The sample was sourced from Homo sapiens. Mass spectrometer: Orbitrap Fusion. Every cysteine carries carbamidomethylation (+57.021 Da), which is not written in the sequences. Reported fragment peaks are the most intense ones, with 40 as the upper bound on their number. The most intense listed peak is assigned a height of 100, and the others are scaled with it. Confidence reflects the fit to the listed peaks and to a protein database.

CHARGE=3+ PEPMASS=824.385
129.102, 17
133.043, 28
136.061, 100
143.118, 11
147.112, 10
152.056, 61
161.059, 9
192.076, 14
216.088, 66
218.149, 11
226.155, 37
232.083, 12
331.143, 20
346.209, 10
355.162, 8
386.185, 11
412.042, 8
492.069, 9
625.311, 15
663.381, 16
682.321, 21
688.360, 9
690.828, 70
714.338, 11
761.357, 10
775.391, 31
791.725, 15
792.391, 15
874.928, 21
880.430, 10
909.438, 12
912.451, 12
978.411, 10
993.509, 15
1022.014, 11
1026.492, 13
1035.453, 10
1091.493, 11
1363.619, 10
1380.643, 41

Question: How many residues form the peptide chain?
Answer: It contains 22 residues.

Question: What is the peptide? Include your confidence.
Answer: GICPKS(ph)PSAIPEQNHSLNDQAK, very high, 99%

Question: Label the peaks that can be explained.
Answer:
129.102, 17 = y1-H2O
133.043, 28 = Imm-C(cam)
136.061, 100 = none
143.118, 11 = a2
147.112, 10 = y1
152.056, 61 = none
161.059, 9 = none
192.076, 14 = none
216.088, 66 = none
218.149, 11 = y2
226.155, 37 = internal-PK
232.083, 12 = none
331.143, 20 = b3
346.209, 10 = y3
355.162, 8 = internal-PEQ
386.185, 11 = internal-CPK
412.042, 8 = none
492.069, 9 = none
625.311, 15 = b6-H3PO4
663.381, 16 = none
682.321, 21 = y12-NH3^2+
688.360, 9 = y6
690.828, 70 = y12^2+
714.338, 11 = y19^3+
761.357, 10 = none
775.391, 31 = y7
791.725, 15 = parent-H3PO4^3+
792.391, 15 = none
874.928, 21 = y16^2+
880.430, 10 = b9-H3PO4
909.438, 12 = y17-H3PO4^2+
912.451, 12 = y8
978.411, 10 = b9
993.509, 15 = b10-H3PO4
1022.014, 11 = y19-H3PO4^2+
1026.492, 13 = y9
1035.453, 10 = none
1091.493, 11 = b10
1363.619, 10 = y12-NH3
1380.643, 41 = y12